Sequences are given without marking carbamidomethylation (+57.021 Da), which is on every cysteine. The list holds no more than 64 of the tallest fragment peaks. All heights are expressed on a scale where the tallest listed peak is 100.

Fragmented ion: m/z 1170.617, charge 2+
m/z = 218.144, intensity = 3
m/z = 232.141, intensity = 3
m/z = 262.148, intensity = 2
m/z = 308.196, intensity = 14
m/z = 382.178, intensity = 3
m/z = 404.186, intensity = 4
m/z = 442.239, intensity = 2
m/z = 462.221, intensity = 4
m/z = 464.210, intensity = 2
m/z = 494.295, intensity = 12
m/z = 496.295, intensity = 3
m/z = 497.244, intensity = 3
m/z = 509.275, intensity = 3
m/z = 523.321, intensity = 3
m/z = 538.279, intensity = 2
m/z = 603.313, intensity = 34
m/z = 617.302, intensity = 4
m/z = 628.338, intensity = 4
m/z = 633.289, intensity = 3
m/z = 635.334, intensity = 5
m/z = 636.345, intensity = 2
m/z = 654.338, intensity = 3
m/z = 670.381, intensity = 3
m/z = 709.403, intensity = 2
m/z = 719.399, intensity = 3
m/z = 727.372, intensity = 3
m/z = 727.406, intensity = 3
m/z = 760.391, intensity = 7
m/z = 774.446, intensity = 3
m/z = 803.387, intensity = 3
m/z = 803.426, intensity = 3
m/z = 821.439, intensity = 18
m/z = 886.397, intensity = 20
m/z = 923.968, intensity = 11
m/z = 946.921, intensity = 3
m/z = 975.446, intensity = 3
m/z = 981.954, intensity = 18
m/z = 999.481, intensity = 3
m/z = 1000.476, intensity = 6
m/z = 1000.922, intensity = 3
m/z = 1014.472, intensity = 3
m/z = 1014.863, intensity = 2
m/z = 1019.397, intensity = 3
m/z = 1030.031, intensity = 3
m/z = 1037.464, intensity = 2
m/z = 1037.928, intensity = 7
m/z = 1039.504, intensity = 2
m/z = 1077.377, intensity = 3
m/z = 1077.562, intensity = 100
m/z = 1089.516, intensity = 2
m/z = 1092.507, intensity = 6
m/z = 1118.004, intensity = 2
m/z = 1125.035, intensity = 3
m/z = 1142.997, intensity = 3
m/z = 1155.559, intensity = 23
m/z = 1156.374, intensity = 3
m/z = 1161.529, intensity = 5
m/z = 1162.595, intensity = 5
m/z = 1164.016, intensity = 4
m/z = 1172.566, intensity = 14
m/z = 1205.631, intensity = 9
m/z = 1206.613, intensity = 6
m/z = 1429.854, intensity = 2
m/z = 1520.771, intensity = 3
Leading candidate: SVPPLPTEPPVQVIPGDVNGDGR (prob. 90%)
Elemental formula: C103H166N28O34; Theoretical neutral mass: 2339.2121 Da; Bond coverage: 8 of 22; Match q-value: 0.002; Protein: Beta-xylanase (Cthe_1838, A3DGI0); Protein's organism: Acetivibrio thermocellus; Precursor neutral mass: 2339.219 Da; Residues the ladder does not order: S1-V2, P3-L5, P6-E8, P9-V13, P15-D17, V18-N19, G20-D21, G22-R23
Ions assigned:
232.14 y2+
308.20 PPL internal
404.19 y4+
494.30 b5+
617.30 y6+
635.33 PPLPTE internal
654.34 y13-H2O++
760.39 y15++
803.43 b8-H2O+
821.44 b8+
886.40 y9+
923.97 y18++
999.48 y10+
1077.56 y21++

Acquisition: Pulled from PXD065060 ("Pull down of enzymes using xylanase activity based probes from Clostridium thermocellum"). The sample was prepared from Acetivibrio thermocellus DSM 2360. Sample details: strain: DSM 2360; material: secretome; medium: MTC medium with cellobiose. Digestion protease: trypsin. Spectra from timsTOF HT.